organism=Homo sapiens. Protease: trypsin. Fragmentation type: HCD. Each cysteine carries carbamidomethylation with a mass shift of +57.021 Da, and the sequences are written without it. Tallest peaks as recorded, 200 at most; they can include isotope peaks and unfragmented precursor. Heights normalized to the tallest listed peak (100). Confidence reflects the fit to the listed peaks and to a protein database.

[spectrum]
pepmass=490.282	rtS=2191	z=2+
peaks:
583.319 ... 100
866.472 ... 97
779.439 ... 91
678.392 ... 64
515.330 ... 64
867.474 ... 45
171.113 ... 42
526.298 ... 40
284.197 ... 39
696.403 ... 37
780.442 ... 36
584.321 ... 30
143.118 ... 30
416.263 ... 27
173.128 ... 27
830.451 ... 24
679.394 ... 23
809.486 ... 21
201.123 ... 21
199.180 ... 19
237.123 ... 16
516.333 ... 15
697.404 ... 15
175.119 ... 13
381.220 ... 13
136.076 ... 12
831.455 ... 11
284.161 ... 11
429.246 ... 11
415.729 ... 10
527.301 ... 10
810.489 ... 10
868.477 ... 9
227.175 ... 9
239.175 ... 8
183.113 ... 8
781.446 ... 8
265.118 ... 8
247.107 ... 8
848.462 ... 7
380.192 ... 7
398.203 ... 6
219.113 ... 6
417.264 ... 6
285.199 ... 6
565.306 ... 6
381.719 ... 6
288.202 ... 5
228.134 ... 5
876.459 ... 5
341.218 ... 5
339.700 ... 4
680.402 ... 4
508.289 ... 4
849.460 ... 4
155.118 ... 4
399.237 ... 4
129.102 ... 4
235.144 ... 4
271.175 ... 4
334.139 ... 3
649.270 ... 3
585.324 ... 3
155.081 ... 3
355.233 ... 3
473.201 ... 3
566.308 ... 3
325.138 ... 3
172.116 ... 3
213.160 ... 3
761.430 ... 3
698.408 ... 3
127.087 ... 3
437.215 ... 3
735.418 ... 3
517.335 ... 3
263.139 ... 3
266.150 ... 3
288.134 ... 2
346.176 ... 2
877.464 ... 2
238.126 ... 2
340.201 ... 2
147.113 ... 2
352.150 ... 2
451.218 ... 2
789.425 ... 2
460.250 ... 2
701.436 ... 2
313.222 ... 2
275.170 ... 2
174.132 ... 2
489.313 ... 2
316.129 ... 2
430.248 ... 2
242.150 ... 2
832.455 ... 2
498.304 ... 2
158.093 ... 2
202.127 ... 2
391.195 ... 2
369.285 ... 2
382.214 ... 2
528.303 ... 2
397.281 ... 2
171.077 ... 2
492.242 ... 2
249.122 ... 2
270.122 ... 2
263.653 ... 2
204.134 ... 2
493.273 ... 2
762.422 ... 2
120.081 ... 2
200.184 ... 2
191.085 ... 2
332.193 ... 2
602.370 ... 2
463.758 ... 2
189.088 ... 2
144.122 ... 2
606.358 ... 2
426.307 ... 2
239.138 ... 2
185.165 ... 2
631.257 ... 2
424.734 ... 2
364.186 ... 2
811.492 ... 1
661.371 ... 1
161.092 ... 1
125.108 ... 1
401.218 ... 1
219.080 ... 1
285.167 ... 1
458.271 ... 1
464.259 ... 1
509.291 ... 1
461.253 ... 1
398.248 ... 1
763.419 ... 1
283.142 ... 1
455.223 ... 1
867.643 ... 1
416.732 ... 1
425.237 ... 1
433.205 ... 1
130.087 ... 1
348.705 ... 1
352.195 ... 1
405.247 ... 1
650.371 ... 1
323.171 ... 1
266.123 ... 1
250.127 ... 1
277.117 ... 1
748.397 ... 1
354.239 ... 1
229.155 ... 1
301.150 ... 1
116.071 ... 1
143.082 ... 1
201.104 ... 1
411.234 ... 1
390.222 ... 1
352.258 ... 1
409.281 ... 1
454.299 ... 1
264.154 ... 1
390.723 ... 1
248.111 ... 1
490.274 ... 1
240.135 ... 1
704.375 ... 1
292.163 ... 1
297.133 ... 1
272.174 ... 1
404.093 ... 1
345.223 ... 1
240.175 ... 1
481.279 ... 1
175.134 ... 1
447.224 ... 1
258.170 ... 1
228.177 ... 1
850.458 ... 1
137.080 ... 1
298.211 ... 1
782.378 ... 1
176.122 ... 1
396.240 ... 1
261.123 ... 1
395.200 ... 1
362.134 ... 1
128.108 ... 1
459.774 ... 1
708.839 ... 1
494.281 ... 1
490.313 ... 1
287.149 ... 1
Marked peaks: y1 +R = 175.119 | y2 +I = 288.202 | y3 +Q = 416.263 | y4 +V = 515.330 | y4^2 = 258.170 | y5 +Y = 678.392 | y5^2 = 339.700 | y6 +T = 779.439 | y6^2 = 390.222 | y7 +S = 866.472 | b2 +IS = 201.123 | y1-NH3 = 158.093 | y2-NH3 = 271.175 | y3-H2O = 398.248 | y3-NH3 = 399.237 | y4-NH3 = 498.304 | y5-NH3 = 661.371 | y6-H2O = 761.430 | y6-H2O^2 = 381.220 | y7-H2O = 848.462 | y7-H2O^2 = 424.734 | b2-H2O = 183.113 | b3-H2O = 284.161 | b4-H2O = 447.224 | a2 = 173.128 | p-H2O^2 = 481.279 | int(ST-CO) = 161.092 | int(ST-H2O) = 171.077 | int(ST) = 189.088 | int(VQ) = 228.134 | int(YV-CO) = 235.144 | int(TY-CO) = 237.123 | int(QI) = 242.150 | int(TY-H2O) = 247.107 | int(YV) = 263.139 | int(TY) = 265.118 | int(STY-H2O) = 334.139 | int(VQI) = 341.218 | int(TYV-H2O) = 346.176 | int(STY) = 352.150 | int(TYV) = 364.186 | int(YVQ) = 391.195 | int(STYV) = 451.218 | int(TYVQ) = 492.242 | imm(Y) = 136.076 | imm(Y) iso1 = 137.080 | a2 iso1 = 174.132 | a2 iso2 = 175.134 | y1 iso1 = 176.122 | b2 iso1 = 202.127 | int(TY-CO) iso1 = 238.126 | int(TY-H2O) iso1 = 248.111 | int(TY) iso1 = 266.123 | b3-H2O iso1 = 285.167 | y5^2 iso1 = 340.201 | y6-H2O^2 iso1 = 381.719 | y6^2 iso1 = 390.723 | y3 iso1 = 417.264 | y7-H2O^2 iso1 = 425.237 | y4 iso1 = 516.333 | y4 iso2 = 517.335 | y5 iso1 = 679.394 | y5 iso2 = 680.402 | y6 iso1 = 780.442 | y6 iso2 = 781.446 | y7-H2O iso1 = 849.460 | y7-H2O iso2 = 850.458 | y7 iso1 = 867.474 | y7 iso2 = 868.477
ID: ISTYVQIR
Confidence: 0.99
Modified residues: none
Elemental formula: C44H74N12O13
Share of listed intensity explained: 52%
Source protein: TBCC domain-containing protein 1 (TBCCD1, Q9NVR7)
Taxon: Homo sapiens
Measured neutral mass: 978.549 Da